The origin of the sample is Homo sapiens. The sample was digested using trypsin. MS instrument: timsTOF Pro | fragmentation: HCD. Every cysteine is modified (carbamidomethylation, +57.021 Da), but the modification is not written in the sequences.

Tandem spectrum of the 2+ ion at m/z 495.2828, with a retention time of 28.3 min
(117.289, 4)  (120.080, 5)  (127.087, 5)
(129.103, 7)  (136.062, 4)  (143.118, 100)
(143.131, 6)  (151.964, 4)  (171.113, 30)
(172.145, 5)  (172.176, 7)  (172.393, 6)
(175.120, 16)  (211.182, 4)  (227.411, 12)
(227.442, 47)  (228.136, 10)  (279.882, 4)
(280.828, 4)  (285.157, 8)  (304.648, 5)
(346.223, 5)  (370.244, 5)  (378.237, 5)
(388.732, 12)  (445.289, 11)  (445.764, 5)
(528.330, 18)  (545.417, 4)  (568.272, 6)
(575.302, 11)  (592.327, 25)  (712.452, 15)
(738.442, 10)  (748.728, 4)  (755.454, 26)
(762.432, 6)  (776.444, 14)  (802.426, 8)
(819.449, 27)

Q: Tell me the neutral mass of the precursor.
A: Mass (neutral) 988.551 Da, computed as (m/z − 1.00728) × 2.

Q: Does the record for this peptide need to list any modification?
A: Yes. Modification entry: oxidation on M6 and carbamylation on K8.

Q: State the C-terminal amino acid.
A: That is arginine (R).

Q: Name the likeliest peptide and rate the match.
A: GLGGIM(ox)VK(carb)R [0.90]

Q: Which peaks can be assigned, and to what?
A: 143.118 (a2); 171.113 (b2); 175.120 (y1); 228.136 (b3); 285.157 (b4); 346.223 (y2); 445.289 (y3); 528.330 (y4-CH4SO); 575.302 (y4-NH3); 592.327 (y4); 755.454 (y7-CH4SO); 762.432 (y6); 802.426 (y7-NH3); 819.449 (y7)

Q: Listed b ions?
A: b2, b3 and b4.

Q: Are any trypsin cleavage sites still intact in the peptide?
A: Missed sites: 0.